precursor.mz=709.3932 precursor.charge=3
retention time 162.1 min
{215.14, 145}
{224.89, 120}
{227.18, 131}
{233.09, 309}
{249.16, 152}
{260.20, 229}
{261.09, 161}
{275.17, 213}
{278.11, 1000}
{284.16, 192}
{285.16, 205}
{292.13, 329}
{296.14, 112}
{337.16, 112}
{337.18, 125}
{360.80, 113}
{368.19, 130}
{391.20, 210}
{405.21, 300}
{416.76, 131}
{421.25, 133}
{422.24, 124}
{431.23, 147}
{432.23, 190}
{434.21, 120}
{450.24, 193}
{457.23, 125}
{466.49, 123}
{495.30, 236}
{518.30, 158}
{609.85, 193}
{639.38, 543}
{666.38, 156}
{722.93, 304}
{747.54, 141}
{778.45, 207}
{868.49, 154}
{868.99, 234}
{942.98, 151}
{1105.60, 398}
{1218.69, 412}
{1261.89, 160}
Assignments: 275.17 = y3 +GAK | 639.38 = y7 | 1105.60 = y12 | 1218.69 = y13 +I | 609.85 = y13++ | 666.38 = y14++ +L | 722.93 = y15++ +L | 868.49 = y17++ +YQ | 278.11 = b2 +YN | 391.20 = b3 +I | 778.45 = y16-NH3++ | 261.09 = b2-NH3 | 227.18 = internal LL | 292.13 = internal YQ | 405.21 = internal IYQ | 422.24 = internal PGPIG | 518.30 = internal IYQL | 868.99 = y17++ isotope
Peptide: YNIYQLLIN(-nh3)GPSKPGPIGAK [very low, 35%] / none of these [moderate, 65%]
Neutral mass: 2125.158 Da

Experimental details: Sample species: Chlorobaculum tepidum TLS. Peptides were produced with trypsin as the protease. Fragmentation method: HCD.